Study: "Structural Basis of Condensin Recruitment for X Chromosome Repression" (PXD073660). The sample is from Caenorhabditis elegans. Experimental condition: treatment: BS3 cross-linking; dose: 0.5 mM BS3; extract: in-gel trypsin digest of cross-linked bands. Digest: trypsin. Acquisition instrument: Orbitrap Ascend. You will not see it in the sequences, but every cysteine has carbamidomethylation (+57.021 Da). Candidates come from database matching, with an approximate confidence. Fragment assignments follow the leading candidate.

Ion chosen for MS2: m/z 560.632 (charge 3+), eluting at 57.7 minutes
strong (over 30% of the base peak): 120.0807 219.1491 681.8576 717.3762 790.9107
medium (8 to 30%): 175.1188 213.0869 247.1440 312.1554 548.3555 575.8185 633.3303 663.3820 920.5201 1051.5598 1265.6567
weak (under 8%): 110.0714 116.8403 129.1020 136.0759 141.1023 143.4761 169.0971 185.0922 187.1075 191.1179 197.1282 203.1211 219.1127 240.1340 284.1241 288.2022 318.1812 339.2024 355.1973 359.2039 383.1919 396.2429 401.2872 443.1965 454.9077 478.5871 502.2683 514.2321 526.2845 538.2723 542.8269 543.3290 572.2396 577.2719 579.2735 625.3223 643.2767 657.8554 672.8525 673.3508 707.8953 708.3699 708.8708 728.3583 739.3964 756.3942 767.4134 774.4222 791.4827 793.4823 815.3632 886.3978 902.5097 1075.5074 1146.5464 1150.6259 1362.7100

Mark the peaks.
- y1 +R, 175.1188
- y2 +L, 288.2022
- y3 +L, 401.2872
- y4 +F, 548.3555
- y5 +D, 663.3820
- y6 +K, 791.4827
- y6^2, 396.2429
- y7 +E, 920.5201
- y8 +M, 1051.5598
- y8^2, 526.2845
- y9 +V, 1150.6259
- y9^2, 575.8185
- y10 +D, 1265.6567
- y10^2, 633.3303
- y11 +P, 1362.7100
- y11^2, 681.8576
- y11^3, 454.9077
- y12^2 +A, 717.3762
- y12^3, 478.5871
- y13^2 +F, 790.9107
- b2 +VF, 247.1440
- b3 +A, 318.1812
- y7-H2O, 902.5097
- y11-H2O^2, 672.8525
- y11-NH3^2, 673.3508
- y12-H2O^2, 708.3699
- a2, 219.1491
- AP-CO internal, 141.1023
- AP internal, 169.0971
- PD-CO internal, 185.0922
- FA-CO internal, 191.1179
- PD internal, 213.0869
- FA internal, 219.1127
- APD internal, 284.1241
- PDV internal, 312.1554
- APDV internal, 383.1919
- PDVM internal, 443.1965
- PDVME internal, 572.2396
- Imm-F, 120.0807
- y12-H2O^2 M+1, 708.8708

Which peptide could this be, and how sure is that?
- VFAPDVMEKDFLLR (0.99)